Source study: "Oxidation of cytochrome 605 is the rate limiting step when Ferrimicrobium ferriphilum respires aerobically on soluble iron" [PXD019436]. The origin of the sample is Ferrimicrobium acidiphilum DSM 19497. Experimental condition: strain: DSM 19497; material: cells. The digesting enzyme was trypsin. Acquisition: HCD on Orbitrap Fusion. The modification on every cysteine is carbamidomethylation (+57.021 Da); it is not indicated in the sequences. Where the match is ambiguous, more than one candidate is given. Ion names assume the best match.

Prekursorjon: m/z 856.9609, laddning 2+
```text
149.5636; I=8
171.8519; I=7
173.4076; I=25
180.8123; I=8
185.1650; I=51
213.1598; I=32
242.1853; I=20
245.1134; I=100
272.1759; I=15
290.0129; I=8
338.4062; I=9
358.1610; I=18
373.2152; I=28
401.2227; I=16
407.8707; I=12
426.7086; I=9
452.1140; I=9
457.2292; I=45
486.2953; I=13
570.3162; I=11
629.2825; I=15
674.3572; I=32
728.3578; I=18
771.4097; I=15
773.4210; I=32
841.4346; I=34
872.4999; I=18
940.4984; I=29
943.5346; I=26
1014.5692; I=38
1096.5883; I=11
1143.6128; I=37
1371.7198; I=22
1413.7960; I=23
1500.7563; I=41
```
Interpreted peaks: {"a2": 185.1650, "b2": 213.1598, "int. LK": 242.1853, "y2": 245.1134, "int. IED": 358.1610, "y3": 373.2152, "int. VGML": 401.2227, "b4": 457.2292, "y4": 486.2953, "b5": 570.3162, "y6": 674.3572, "y7": 773.4210, "b8": 841.4346, "y8": 872.4999, "b9": 940.4984, "y9": 943.5346, "y10": 1014.5692, "b11": 1096.5883, "y11": 1143.6128, "y13": 1371.7198, "y14": 1500.7563}
Match: VIEDIEAAVVGMLKPE (confident, 99%)
Modifications: none | Explained intensity: 78% | Backbone bonds with an ion: 13 of 15 | Protein: Translation initiation factor IF-2 (infB, A0A0D8FYI4) | Protein positions: 805-820 | Protein's organism: Ferrimicrobium acidiphilum | Neutral mass: 1711.907 Da | Termini: one end was not made by the enzyme